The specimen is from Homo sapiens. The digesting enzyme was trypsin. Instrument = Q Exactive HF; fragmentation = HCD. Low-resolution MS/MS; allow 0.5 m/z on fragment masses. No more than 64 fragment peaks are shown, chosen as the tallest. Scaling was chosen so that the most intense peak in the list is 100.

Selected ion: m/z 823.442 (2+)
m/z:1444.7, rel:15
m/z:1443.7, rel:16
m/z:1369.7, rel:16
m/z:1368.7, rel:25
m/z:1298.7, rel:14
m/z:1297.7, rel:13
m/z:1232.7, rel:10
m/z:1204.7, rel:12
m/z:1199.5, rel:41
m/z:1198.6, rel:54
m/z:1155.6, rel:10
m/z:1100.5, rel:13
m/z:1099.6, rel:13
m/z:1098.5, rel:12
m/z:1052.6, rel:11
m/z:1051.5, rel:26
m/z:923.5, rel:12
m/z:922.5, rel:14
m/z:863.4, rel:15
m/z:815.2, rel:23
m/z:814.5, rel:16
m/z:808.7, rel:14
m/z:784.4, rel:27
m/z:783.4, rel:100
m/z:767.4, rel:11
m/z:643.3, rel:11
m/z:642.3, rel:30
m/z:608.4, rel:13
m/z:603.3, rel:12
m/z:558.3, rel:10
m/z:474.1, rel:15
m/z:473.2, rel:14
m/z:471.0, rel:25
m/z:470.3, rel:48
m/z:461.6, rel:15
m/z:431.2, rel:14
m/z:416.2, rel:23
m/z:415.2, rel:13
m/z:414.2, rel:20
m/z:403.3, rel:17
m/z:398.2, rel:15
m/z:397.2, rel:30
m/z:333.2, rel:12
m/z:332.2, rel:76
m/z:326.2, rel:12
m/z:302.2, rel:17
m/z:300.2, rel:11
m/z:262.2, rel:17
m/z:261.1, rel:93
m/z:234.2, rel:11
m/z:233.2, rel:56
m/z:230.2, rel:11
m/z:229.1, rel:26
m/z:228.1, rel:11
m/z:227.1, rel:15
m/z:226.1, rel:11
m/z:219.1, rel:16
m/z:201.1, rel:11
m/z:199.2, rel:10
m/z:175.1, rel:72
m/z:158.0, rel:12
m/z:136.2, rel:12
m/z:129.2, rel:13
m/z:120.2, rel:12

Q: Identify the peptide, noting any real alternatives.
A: {"LFAVFERPQGSPAAR": "99%"}

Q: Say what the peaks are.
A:
* 158.0 = y_1-NH3
* 175.1 = y_1
* 229.1 = y_2-NH3
* 233.2 = a_2
* 261.1 = b_2
* 300.2 = y_3-NH3
* 332.2 = b_3
* 397.2 = y_4-NH3
* 403.3 = a_4
* 414.2 = y_4
* 431.2 = b_4
* 470.3 = y_9^2
* 558.3 = y_6
* 608.4 = y_11^2
* 783.4 = y_8
* 784.4 = y_8 M+1
* 814.5 = parent-H2O^2
* 863.4 = b_7
* 922.5 = y_9-NH3
* 1051.5 = y_10-NH3
* 1052.6 = y_10-NH3 M+1
* 1198.6 = y_11-NH3
* 1199.5 = y_11-NH3 M+1
* 1232.7 = b_11
* 1297.7 = y_12-NH3
* 1368.7 = y_13-NH3
* 1369.7 = y_13-NH3 M+1
* 1443.7 = a_14

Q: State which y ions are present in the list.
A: y1, y4, y6, y8, y9 and y11.

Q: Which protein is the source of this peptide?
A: Plexin-D1 (PLXND1, Q9Y4D7), residues 368 to 382.